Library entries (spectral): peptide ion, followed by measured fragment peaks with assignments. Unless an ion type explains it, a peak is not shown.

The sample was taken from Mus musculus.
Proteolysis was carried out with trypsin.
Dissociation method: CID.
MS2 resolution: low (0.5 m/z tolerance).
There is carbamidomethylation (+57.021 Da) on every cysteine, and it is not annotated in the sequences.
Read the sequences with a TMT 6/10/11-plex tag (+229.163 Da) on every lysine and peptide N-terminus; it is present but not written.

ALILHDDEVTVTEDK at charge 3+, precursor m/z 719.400
376.43 34 y1
389.34 3 b5++
446.79 8 b6++
473.37 7 y2-H2O
491.29 37 y2
492.24 5 y2 iso1
504.66 15 b7++
527.35 2 b3
568.88 40 b8++
618.46 81 b9++
620.39 29 y3
621.41 3 y3 iso1
640.46 6 b4
659.97 100 b10-H2O++
669.01 41 b10++
709.48 62 b11-H2O++
713.43 28 precursor-H2O+++
760.01 33 b12-H2O++
769.02 30 b12++
777.56 4 b5
820.37 19 y5
821.48 4 y5 iso1
824.70 27 b13-H2O++
833.53 25 b13++
891.06 24 b14++
921.57 34 y6
922.74 3 y6 iso1
1020.74 7 y7
1149.54 4 y8
Reliability: 99%

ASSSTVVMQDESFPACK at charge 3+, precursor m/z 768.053
352.61 17 y4++
376.27 16 y1
426.10 5 y5++
447.28 12 a3
534.18 18 y7++ or a4
536.13 8 y2
647.20 10 y9-NH3++ or y9-H2O++
682.66 17 b11++
704.37 100 y4
717.11 20 b12-H2O++
726.01 15 b12++
790.85 83 b13-H2O++
799.81 16 b13++
848.37 9 b14++
851.28 9 y5
861.28 14 b7
884.04 7 b15++
938.35 5 y6
954.82 6 b16-H2O++
992.42 8 b8
1001.20 7 y16++
1120.54 5 b9
1433.43 6 b12-H2O
1598.43 7 b13
Reliability: 99%

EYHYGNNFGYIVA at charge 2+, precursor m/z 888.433
656.22 8 b9++
659.20 3 b3
737.73 60 b10++
794.25 100 b11++ or a4
822.21 3 b4
843.84 94 b12++
879.57 11 precursor-H2O++
993.25 2 b6
1107.24 2 b7
1474.40 1 b10
Reliability: 99%